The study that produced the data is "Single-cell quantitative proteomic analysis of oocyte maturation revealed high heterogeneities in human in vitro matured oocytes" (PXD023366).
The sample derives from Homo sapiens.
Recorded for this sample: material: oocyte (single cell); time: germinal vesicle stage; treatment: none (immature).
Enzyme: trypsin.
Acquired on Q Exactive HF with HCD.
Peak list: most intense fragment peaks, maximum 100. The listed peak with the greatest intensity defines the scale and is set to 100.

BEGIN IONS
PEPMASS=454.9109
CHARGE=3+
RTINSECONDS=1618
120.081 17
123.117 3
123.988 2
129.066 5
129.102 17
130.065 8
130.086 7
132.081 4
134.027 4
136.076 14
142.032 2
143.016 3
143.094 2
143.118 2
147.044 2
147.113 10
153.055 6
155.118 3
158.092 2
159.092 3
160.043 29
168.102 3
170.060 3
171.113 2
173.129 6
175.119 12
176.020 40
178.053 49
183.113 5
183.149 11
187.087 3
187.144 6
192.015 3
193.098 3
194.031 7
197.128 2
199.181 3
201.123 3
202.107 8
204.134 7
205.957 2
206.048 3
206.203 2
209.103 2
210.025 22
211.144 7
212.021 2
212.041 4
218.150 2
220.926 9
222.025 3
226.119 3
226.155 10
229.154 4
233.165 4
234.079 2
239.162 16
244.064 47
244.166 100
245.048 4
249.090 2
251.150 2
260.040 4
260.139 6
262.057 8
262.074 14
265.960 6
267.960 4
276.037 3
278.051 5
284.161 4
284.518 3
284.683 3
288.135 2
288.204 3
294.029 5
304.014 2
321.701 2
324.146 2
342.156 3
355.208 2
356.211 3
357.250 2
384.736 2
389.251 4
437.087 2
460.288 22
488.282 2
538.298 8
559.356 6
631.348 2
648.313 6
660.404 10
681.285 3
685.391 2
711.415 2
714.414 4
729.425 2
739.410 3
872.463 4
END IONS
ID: TWTFRPQLEGK
Match probability: 90%
Chemical formula: C63H95N17O17
Calculated mass: 1361.7092 Da
Precursor mass error: +1.2 ppm
Bonds covered: 3 of 10
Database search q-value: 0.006
From protein: Nucleoplasmin-2 (NPM2, Q86SE8)
Protein's organism: Homo sapiens
Observed mass: 1361.711 Da
Annotation: 147.113 = y1 | 204.134 = y2 | 538.298 = y9 2+ | 288.135 = b2 | 129.102 = y1-H2O | 130.086 = y1-NH3 | 260.139 = a2 | 120.081 = F immonium | 159.092 = W immonium